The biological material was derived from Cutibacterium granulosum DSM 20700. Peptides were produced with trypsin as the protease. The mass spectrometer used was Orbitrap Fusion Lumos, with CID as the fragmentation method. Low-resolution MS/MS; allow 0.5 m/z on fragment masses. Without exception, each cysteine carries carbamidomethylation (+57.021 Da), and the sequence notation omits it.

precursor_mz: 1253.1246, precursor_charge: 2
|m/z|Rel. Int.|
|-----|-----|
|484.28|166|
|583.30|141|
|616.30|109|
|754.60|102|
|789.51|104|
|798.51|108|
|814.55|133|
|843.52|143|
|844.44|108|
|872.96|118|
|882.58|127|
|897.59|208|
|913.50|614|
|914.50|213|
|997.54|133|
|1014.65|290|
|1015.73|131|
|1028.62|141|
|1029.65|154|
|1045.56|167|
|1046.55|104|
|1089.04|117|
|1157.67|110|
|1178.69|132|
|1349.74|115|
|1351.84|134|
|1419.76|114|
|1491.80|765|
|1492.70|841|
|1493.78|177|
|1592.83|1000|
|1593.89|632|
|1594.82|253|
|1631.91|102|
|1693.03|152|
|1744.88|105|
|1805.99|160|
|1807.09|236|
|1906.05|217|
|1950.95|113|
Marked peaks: 616.30 [y(5)] | 843.52 [y(8) +GGL] | 1045.56 [y(10) +SD] | 1491.80 [y(14)] | 1592.83 [y(15) +T] | 1805.99 [y(17) +NV] | 814.55 [b(8)] | 913.50 [b(9) +V] | 1014.65 [b(10) +T] | 1028.62 [y(10)-NH3] | 484.28 [b(5)-H2O] | 583.30 [b(6)-H2O] | 997.54 [b(10)-NH3] | 914.50 [b(9) isotope] | 1015.73 [b(10) isotope] | 1046.55 [y(10) isotope] | 1492.70 [y(14) isotope] | 1593.89 [y(15) isotope]
ID: TLVMGVVNVTPDSFSDGGLWADPK [90%]
Modified residues: none; Precursor mass error: +3.6 ppm; Explained intensity: 65%; Backbone bonds with an ion: 7 of 23; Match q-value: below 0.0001; Protein: Dihydropteroate synthase (H641_05205, U1GF95); Protein positions: 16-39; Protein's organism: Cutibacterium granulosum; Residues whose order the peaks leave open: T1-V7, P11-F14, S15-D16, G17-L19, W20-K24